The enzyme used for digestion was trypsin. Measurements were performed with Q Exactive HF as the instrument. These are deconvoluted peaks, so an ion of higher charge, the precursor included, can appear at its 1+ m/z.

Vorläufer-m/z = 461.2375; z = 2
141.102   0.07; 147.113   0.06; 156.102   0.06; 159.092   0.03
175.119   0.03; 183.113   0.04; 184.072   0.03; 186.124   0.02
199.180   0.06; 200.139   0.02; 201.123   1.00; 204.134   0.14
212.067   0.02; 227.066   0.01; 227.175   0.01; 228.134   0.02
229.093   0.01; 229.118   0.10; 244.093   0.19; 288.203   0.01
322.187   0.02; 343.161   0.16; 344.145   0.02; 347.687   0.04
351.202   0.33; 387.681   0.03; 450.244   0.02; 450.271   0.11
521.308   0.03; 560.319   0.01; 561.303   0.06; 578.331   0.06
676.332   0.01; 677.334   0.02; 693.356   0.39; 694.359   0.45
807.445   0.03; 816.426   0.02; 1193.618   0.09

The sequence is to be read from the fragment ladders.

From precursor m/z 461.2375 and charge 2+, the neutral mass comes to 920.460 Da.

y-ion ladder, read starting at the C-terminus, from H2O plus a proton (19.018):
y1 147.113: +128.095 = K
y2 204.134: +57.021 = G
y3 351.202: +147.068 = F
y4 450.271: +99.069 = V
y5 578.331: +128.060 = Q
y6 693.356: +115.025 = D
From: last y ion; to: whole peptide (MH+); difference: 228.11 = tentatively D + L/I, or E + V, or M + P, order unknown

b series, read from the N-terminus, beginning at a proton (1.007):
b2 229.118: +228.111 = tentatively D + L/I, or E + V, or M + P, order unknown
b3 344.145: +115.027 = D

Combined: <228.111>DQVFGK. These steps give only the mass of each gap.

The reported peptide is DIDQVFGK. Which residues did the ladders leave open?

- DI: calculated 228.111, observed 228.111
Whole peptide: calculated 920.460 Da, measured 920.460.

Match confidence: 0.99
Fragment assignments:
| m/z | ion |
|---|---|
| 147.11 | y(1) |
| 186.12 | y(2)-18 |
| 200.14 | QV-28 internal |
| 201.12 | a(2) |
| 204.13 | y(2) |
| 228.13 | QV internal |
| 229.12 | b(2) |
| 244.09 | DQ internal |
| 343.16 | DQV internal |
| 344.15 | b(3) |
| 351.20 | y(3) |
| 450.27 | y(4) |
| 561.30 | y(5)-17 |
| 578.33 | y(5) |
| 676.33 | y(6)-17 |
| 693.36 | y(6) |